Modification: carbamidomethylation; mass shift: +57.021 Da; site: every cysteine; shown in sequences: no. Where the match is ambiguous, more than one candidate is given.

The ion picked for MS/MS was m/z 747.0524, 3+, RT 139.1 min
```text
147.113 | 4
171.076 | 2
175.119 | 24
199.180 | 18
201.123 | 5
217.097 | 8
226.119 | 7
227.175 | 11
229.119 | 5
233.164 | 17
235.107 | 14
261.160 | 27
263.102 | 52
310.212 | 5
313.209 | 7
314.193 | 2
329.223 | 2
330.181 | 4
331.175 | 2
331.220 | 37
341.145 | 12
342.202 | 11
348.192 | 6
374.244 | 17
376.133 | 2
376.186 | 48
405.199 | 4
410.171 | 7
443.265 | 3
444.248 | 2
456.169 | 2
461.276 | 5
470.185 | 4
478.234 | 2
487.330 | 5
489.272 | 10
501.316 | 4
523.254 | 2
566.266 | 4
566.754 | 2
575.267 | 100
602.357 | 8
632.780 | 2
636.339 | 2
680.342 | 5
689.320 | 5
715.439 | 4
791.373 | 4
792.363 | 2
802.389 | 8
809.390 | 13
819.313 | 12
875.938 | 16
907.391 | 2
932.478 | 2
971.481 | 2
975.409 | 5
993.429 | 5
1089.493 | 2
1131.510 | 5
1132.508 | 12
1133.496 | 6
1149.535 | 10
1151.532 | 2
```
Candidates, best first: {"FDLIFLLLDPQDEAYDRR": "99%"}
Mods: none
Chemical formula: C103H155N25O31
Mass error: +1.5 ppm
Bonds covered: 11 of 17
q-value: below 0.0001
Taxon: Homo sapiens
Order not shown by the fragments: F1-D2, P10-D12, A14-D16
Ion assignments:
- 575.27: y9++
- 263.10: b2+
- 376.19: b3+
- 331.22: y2+
- 261.16: internal-IF
- 175.12: y1+
- 199.18: internal-LI-CO
- 374.24: internal-LIF
- 233.16: internal-IF-CO
- 875.94: y14++
- 235.11: a2+
- 809.39: y6+
- 1132.51: y9-NH3+
- 341.15: internal-DPQ
- 342.20: internal-DLI
- 227.18: internal-LI
- 489.27: b4+
- 1149.54: y9+
- 226.12: internal-PQ
- 313.21: y2-H2O+
- 348.19: a3+
- 461.28: a4+
- 1131.51: y9-H2O+
- 689.32: y11++
- 201.12: internal-DL-CO
- 680.34: y5+
- 229.12: internal-DL
- 487.33: internal-LIFL
- 791.37: y6-H2O+
- 405.20: y6++
- 566.27: y9-H2O++
- 470.19: internal-PQDE
- 636.34: b5+
- 907.39: y7-NH3+
- 632.78: y10++
- 314.19: y2-NH3+
- 566.75: y9-NH3++
- 792.36: y6-NH3+
- 456.17: internal-DPQD
- 932.48: y15++

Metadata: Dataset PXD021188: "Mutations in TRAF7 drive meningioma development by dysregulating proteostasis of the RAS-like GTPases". The sample derives from Homo sapiens. The study asks how loss of the E3 ubiquitin ligase TRAF7, mutated in meningioma, rewires the proteome of primary meningeal cells. These shotgun proteome runs likely compare TRAF7 knockdown (shTRAF7) with GFP control knockdown (shGFP), in triplicate. Sample conditions: material: primary meningeal cells; extract: tryptic digest, total proteome. The protease used was trypsin. Spectra from Q Exactive HF.